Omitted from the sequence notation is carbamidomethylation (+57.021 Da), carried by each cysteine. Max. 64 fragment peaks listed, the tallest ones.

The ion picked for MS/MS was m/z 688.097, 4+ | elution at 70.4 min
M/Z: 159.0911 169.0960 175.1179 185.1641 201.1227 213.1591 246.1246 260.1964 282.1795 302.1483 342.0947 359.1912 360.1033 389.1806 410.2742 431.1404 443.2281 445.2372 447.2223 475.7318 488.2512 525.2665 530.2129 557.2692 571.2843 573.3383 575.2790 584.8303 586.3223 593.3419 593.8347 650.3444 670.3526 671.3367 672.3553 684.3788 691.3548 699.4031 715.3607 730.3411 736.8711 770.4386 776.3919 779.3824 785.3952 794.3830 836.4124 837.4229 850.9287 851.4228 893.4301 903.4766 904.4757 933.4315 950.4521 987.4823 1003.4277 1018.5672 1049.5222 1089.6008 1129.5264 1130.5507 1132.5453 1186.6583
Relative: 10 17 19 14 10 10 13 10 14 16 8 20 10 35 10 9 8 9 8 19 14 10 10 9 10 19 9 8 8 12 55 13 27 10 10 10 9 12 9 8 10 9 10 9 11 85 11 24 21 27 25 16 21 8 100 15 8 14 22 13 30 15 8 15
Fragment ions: y9 = 950.4521 | b16^2+ = 794.3830 | b17^2+ isotope = 851.4228 | y8 = 893.4301 | y10 = 1049.5222 | b17^2+ = 850.9287 | y3 = 359.1912 | y9^2+ = 475.7318 | b11 = 987.4823 | internal PIA = 282.1795 | y5 = 650.3444 | y7 = 836.4124 | b14^2+ = 672.3553 | y10^2+ = 525.2665 | b4 = 410.2742 | b15^2+ = 736.8711 | y6 = 779.3824 | y9-NH3 = 933.4315 | y8^2+ = 447.2223
ID: KPIAGGGGFSDKDLEDIVGGGEYKPDK [90%]
Share of listed intensity explained: 41%
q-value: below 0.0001
Protein match: CD99 antigen-like protein 2 (CD99L2, Q8TCZ2)
Protein positions: 137-163
Species: Homo sapiens
Residues whose order the peaks leave open: K1-A4, G5-D11, K12-L14, Y23-K24, P25-K27

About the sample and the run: The sample comes from Homo sapiens. Protein cleavage by trypsin. Spectrometer: Orbitrap Fusion Lumos.